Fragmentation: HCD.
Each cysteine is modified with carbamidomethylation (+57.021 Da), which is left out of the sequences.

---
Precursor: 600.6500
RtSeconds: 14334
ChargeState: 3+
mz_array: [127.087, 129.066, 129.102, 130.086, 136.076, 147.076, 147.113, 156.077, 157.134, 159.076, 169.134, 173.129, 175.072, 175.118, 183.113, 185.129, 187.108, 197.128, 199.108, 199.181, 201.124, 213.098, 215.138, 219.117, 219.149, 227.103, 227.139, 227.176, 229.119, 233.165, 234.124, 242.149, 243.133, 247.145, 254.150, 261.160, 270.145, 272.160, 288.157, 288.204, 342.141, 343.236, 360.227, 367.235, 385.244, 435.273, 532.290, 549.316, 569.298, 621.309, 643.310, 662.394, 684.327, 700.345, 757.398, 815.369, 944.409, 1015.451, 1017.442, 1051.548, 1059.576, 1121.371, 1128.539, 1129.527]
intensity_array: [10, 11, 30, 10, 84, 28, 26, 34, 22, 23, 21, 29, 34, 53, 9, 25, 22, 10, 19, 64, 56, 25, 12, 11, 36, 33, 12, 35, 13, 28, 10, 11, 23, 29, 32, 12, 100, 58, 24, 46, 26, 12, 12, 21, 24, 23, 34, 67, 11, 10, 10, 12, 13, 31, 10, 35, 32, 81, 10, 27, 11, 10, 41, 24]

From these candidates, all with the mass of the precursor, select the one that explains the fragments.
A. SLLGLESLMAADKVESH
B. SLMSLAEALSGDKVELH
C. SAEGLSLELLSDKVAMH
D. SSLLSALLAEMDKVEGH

The answer is D, SSLLSALLAEMDKVEGH. Ion types: b and y; matched: 2 for A, 3 for B, 5 for C and 13 for D.

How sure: high
Labelled peaks: 147.076 [a2], 156.077 [y1], 175.072 [b2], 213.098 [y2], 254.150 [int LSA-H2O], 270.145 [b3-H2O], 272.160 [int LSA], 288.157 [b3], 342.141 [y3], 385.244 [int LLSA], 569.298 [y5], 621.309 [y11²⁺], 684.327 [y6], 700.345 [y13²⁺], 815.369 [y7], 944.409 [y8], 1015.451 [y9], 1128.539 [y10]